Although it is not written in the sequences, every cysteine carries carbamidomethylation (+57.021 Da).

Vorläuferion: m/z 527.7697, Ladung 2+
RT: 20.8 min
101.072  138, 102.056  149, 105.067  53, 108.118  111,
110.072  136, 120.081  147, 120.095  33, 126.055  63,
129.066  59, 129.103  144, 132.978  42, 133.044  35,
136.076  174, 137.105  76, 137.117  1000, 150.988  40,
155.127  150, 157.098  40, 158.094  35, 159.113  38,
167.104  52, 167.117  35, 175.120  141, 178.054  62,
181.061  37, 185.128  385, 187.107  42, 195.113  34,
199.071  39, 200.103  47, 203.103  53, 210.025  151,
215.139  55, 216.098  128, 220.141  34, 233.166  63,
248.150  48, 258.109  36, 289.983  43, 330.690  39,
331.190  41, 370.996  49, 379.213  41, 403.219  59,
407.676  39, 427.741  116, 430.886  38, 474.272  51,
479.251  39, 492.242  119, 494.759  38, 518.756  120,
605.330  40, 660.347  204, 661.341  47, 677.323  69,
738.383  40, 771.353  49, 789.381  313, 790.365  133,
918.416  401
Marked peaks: 185.128 y1 +R(+10), 474.272 y4 +AFA, 660.347 y6 +GE, 789.381 y7 +E, 918.416 y8 +E, 167.117 y1-H2O, 248.150 b2-H2O, 258.109 internal GEA, 102.056 immonium E, 120.081 immonium F
Sequences that fit:
1) K(+8)EEGEAFAR(+10) (confidence 99%)
Intensity explained: 28%
Protein: Ras-related protein Rab-2A (RAB2A, P61019)
Residues: 131-139
Residues the ladder does not order: G4-E5, A6-A8

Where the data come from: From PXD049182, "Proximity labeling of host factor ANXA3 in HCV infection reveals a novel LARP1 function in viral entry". Protease for the digest: trypsin. Fragmentation was carried out by HCD, with Q Exactive as the instrument.